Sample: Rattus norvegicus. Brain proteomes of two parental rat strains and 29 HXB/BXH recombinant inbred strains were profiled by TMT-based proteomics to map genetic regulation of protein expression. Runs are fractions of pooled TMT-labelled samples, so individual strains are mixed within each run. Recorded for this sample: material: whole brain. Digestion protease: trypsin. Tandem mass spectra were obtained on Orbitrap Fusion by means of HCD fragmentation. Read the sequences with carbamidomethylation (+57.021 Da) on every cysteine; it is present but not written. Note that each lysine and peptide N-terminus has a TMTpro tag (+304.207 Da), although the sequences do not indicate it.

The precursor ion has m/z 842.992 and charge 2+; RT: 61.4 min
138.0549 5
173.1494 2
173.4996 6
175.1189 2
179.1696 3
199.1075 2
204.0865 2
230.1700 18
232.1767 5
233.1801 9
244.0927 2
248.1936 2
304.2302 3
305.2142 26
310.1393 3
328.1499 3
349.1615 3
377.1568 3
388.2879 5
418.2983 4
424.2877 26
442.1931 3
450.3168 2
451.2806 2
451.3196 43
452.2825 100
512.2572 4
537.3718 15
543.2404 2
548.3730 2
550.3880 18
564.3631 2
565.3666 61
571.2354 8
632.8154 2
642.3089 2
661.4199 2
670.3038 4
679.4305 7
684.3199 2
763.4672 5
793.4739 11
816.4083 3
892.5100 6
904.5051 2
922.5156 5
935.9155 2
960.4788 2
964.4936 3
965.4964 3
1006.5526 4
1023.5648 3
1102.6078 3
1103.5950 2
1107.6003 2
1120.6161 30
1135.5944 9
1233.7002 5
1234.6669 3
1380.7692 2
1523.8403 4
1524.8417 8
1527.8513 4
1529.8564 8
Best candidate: FLPTENEVK
Probability: 0.99
Alternative assignments: none found
Formula: C65[13C]14H127N13[15N]4O22
Calculated mass: 1683.9693 Da
Matched intensity: 77%
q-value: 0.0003
Measured neutral mass: 1683.969 Da
Residues the ladder does not order: none
Fragment ions: 199.1075 [int(PT)]; 244.0927 [int(EN)]; 305.2142 [intact tag]; 310.1393 [int(PTE-H2O)]; 328.1499 [int(PTE)]; 424.2877 [a1]; 442.1931 [int(PTEN)]; 451.3196 [y1]; 452.2825 [b1]; 537.3718 [a2]; 550.3880 [y2]; 565.3666 [b2]; 571.2354 [int(PTENE)]; 661.4199 [y3-H2O]; 670.3038 [int(PTENEV)]; 679.4305 [y3]; 763.4672 [b4]; 793.4739 [y4]; 892.5100 [b5]; 904.5051 [y5-H2O]; 922.5156 [y5]; 1006.5526 [b6]; 1023.5648 [y6]; 1102.6078 [y7-H2O]; 1103.5950 [y7-NH3]; 1107.6003 [a7]; 1120.6161 [y7]; 1135.5944 [b7]; 1233.7002 [y8]; 1234.6669 [b8]